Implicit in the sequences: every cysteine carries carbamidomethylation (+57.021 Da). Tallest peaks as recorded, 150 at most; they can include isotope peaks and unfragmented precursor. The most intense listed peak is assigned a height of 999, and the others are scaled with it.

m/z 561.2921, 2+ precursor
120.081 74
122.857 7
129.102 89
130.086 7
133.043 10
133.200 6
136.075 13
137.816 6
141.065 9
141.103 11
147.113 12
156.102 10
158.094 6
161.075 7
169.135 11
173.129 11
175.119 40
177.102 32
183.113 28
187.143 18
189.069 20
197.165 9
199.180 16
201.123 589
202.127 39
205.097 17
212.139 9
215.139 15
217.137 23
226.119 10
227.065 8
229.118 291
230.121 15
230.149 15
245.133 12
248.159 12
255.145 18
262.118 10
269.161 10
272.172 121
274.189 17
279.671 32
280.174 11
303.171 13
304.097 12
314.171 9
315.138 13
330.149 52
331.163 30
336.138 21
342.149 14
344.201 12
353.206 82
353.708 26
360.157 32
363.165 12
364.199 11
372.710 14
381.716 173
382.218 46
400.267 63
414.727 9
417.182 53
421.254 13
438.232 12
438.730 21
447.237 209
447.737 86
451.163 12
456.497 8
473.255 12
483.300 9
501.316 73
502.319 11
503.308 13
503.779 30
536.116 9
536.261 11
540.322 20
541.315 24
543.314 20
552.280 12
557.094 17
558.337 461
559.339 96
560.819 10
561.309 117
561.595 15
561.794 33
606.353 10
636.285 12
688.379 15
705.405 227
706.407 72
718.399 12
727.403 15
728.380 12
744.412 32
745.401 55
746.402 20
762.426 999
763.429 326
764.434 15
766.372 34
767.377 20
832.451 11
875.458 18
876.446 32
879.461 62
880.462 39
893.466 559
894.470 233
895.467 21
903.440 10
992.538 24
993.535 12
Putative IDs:
1. DLMGFGTKPR | confident, 99%
Elemental formula: C49H80N14O14S | Calculated monoisotopic mass: 1120.5699 Da | Precursor error: -0.2 ppm | Matched intensity: 84% | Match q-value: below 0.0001 | Protein's organism: Homo sapiens | Neutral mass: 1120.570 Da | Stretches of unproven order: none
Explained peaks: 120.081 imm(F), 158.094 y1-NH3, 161.075 internal-MG-CO, 175.119 y1, 177.102 internal-GF-CO, 189.069 internal-MG, 201.123 a2, 202.127 a2 isotope, 205.097 internal-GF, 212.139 internal-TK-H2O, 217.137 internal-LM-CO, 229.118 b2, 230.121 b2 isotope, 230.149 internal-TK, 245.133 internal-LM, 255.145 y2-NH3, 262.118 internal-GFG, 272.172 y2, 279.671 y5(2+), 280.174 y5(2+) isotope, 336.138 internal-MGF, 342.149 b3-H2O, 344.201 y6-H2O(2+), 353.206 y6(2+), 353.708 y6(2+) isotope, 360.157 b3, 363.165 internal-GFGT, 372.710 y7-H2O(2+), 381.716 y7(2+), 382.218 y7(2+) isotope, 400.267 y3, 417.182 b4, 438.232 y8-H2O(2+), 447.237 y8(2+), 447.737 y8(2+) isotope, 483.300 y4-H2O, 501.316 y4, 502.319 y4 isotope, 503.779 y9(2+), 540.322 y5-H2O, 541.315 y5-NH3, 558.337 y5, 559.339 y5 isotope, 688.379 y6-NH3, 705.405 y6, 706.407 y6 isotope, 744.412 y7-H2O, 745.401 y7-NH3, 746.402 y7-NH3 isotope, 762.426 y7, 763.429 y7 isotope, 764.434 y7 2nd isotope, 875.458 y8-H2O, 876.446 y8-NH3, 893.466 y8, 894.470 y8 isotope, 895.467 y8 2nd isotope

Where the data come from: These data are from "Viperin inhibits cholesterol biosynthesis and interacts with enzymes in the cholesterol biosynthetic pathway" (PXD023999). The sample comes from Homo sapiens. Recorded for this sample: strain: HEK293T; material: cells; genotype: 3x-FLAG-viperin overexpression; treatment: anti-FLAG pull-down; extract: anti-FLAG immunoprecipitation. Proteolytic enzyme: trypsin. The peptide ions were fragmented by HCD; the mass spectrometer was Orbitrap Fusion.